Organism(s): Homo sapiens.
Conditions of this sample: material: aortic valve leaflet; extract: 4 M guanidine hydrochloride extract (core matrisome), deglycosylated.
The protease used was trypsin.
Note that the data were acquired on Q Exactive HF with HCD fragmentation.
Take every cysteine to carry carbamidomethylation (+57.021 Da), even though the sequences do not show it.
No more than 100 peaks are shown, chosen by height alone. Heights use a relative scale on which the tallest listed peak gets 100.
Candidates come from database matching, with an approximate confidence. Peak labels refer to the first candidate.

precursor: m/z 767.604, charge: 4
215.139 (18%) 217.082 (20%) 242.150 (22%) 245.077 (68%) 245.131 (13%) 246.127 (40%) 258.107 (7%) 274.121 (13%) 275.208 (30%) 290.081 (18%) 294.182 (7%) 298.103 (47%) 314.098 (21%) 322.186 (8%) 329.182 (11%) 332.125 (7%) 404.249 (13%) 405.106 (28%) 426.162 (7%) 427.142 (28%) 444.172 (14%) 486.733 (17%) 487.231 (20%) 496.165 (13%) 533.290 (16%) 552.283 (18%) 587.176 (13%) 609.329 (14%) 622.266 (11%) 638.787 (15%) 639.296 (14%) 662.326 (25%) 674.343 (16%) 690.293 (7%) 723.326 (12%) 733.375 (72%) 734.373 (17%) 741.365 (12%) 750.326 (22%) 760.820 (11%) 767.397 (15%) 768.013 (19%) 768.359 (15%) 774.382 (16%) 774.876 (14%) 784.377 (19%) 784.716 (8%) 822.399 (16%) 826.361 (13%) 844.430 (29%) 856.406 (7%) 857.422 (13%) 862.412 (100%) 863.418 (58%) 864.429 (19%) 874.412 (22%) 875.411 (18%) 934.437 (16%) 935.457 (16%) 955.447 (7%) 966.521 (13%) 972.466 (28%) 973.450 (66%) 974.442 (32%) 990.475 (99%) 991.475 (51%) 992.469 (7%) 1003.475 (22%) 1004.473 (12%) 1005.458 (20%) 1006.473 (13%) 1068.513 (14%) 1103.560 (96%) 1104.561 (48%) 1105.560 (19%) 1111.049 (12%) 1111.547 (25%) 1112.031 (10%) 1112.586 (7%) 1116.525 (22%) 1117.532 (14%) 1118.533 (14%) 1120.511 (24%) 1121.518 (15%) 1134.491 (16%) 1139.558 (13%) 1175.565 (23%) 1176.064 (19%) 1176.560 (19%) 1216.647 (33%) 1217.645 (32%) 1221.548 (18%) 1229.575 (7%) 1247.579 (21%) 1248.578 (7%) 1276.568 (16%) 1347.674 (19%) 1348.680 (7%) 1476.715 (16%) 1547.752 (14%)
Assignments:
  215.139 internal TL
  217.082 internal ES
  242.150 internal LQ
  245.077 internal DE
  245.131 y6^3
  246.127 internal CI-CO
  258.107 internal QE
  274.121 internal CI
  275.208 y2
  290.081 internal EC
  298.103 b3-H2O
  332.125 internal AEM
  404.249 y3
  405.106 internal DEC
  427.142 b4-H2O
  486.733 y8-H2O^2
  487.231 y8-NH3^2
  533.290 y4
  552.283 y9^2
  587.176 b5-H2O
  662.326 y5
  674.343 y11^2
  733.375 y6
  734.373 y6+i
  760.820 b13^2
  774.382 y13^2
  774.876 y13^2+i
  822.399 y14-NH3^2
  862.412 y7
  863.418 y7+i
  864.429 y7+2i
  972.466 y8-H2O
  973.450 y8-NH3
  990.475 y8
  991.475 y8+i
  1103.560 y9
  1104.561 y9+i
  1105.560 y9+2i
  1111.049 y19^2
  1111.547 y19^2+i
  1175.565 y20^2
  1176.064 y20^2+i
  1176.560 y20^2+2i
  1216.647 y10
  1217.645 y10+i
  1347.674 y11
  1348.680 y11+i
  1476.715 y12
  1547.752 y13
Candidates:
* EADECIESEDKTLAEMLLQEAEEEKK (prob. 99%)
Formula: C126H207N31O53S2 | Explained intensity: 66% | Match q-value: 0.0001 | Protein: Olfactomedin-like protein 1 (OLFML1, Q6UWY5) | Residues: 107-132 | Taxon: Homo sapiens | Measured neutral mass: 3066.387 Da | Stretches of unproven order: E1-I6, S8-L13